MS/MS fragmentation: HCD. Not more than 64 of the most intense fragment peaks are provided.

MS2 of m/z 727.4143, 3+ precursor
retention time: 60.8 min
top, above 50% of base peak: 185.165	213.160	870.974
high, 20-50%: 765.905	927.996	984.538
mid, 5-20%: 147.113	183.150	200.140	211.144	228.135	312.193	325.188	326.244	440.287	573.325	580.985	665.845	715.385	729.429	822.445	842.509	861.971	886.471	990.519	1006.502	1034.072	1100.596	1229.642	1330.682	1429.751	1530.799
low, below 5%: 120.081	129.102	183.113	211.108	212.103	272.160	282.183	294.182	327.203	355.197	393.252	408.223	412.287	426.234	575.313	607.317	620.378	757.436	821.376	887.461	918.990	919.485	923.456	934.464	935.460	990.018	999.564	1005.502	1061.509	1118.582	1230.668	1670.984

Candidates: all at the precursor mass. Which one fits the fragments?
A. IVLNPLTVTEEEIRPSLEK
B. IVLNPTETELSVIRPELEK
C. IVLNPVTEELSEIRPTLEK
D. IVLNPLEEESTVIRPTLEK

Choose A, IVLNPLTVTEEEIRPSLEK. Matching b and y ions: 20 for A, 9 for B, 9 for C and 11 for D.

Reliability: 0.99
Fragment matches:
mz,ion
147.113,y1
573.325,y5
729.429,y6
842.509,y7
1100.596,y9
1229.642,y10
1330.682,y11
665.845,y11 2+
1429.751,y12
715.385,y12 2+
1530.799,y13
765.905,y13 2+
822.445,y14 2+
870.974,y15 2+
927.996,y16 2+
984.538,y17 2+
1034.072,y18 2+
213.160,b2
326.244,b3
440.287,b4
129.102,y1-H2O
861.971,y15-H2O 2+
918.990,y16-H2O 2+
919.485,y16-NH3 2+
185.165,a2
183.150,int PL-CO
200.140,int LN-CO
211.144,int PL
212.103,int NP
228.135,int LN
294.182,int PLT-H2O
312.193,int PLT
325.188,int LNP
327.203,int VLN
426.234,int NPLT